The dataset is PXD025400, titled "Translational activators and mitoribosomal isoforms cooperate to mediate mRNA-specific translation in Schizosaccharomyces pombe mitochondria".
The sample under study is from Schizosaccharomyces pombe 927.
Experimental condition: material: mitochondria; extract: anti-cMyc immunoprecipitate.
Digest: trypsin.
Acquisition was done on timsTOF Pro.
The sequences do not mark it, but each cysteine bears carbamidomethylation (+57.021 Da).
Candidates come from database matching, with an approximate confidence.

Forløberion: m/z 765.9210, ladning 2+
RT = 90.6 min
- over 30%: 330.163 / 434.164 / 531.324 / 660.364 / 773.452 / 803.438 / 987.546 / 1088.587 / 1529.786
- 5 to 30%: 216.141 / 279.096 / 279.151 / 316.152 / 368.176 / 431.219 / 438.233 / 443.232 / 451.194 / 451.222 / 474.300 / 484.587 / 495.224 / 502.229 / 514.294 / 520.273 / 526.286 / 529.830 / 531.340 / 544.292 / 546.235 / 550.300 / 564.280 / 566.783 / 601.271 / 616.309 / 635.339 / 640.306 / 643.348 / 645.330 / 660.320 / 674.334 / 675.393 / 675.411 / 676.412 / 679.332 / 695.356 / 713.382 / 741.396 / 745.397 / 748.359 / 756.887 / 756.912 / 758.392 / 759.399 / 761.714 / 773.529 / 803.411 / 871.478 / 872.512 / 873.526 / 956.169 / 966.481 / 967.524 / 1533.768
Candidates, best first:
- ITDLTDVLEGSIVR [99%]
Chemical formula: C66H115N17O24
Theoretical neutral mass: 1529.8301 Da
Error: -1.7 ppm
Protein's organism: Schizosaccharomyces pombe
Residues the ladder does not order: I1-D3, S11-R14
Fragment annotation:
mz,ion
773.452,y7
660.364,y6
330.163,b3
531.324,y5
1088.587,y10
987.546,y9
871.478,b8
872.512,y8
526.286,b5-H2O
758.392,b7
474.300,y4
756.912,prec-H2O++
643.348,y6-NH3
544.292,b5
514.294,y5-NH3